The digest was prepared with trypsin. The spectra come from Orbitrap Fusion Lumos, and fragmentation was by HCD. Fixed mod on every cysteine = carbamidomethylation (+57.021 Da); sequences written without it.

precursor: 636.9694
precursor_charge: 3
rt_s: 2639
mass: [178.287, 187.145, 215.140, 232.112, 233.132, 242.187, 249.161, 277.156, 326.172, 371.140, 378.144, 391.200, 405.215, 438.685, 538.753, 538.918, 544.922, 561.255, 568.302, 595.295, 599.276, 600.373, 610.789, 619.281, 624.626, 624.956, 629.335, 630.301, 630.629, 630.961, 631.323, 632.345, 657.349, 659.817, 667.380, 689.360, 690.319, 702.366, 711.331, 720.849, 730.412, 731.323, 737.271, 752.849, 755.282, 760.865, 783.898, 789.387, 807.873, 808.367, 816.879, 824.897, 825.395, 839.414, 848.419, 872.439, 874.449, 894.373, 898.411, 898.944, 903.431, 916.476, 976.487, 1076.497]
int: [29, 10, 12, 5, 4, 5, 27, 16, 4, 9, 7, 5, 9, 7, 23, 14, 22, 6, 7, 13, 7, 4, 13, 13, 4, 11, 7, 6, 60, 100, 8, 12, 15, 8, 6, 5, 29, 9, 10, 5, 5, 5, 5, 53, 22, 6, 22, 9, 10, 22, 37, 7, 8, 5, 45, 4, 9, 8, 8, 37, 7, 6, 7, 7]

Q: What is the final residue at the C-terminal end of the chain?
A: R (arginine).

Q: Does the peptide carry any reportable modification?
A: Yes: oxidation on M9.

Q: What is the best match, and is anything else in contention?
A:
  IYQGEEIGM[+15.9949]TNPHFTR (0.99)

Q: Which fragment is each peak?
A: 249.16 is a2, 277.16 is b2, 405.22 is b3, 538.75 is y9^2, 544.92 is y14^3, 595.30 is y10^2, 599.28 is y15^3, 657.35 is y5, 659.82 is y11^2, 720.85 is y13-64^2, 752.85 is y13^2, 807.87 is y14-18^2, 808.37 is b14-18^2, 816.88 is y14^2, 872.44 is y7, 898.41 is y15^2, 1076.50 is y9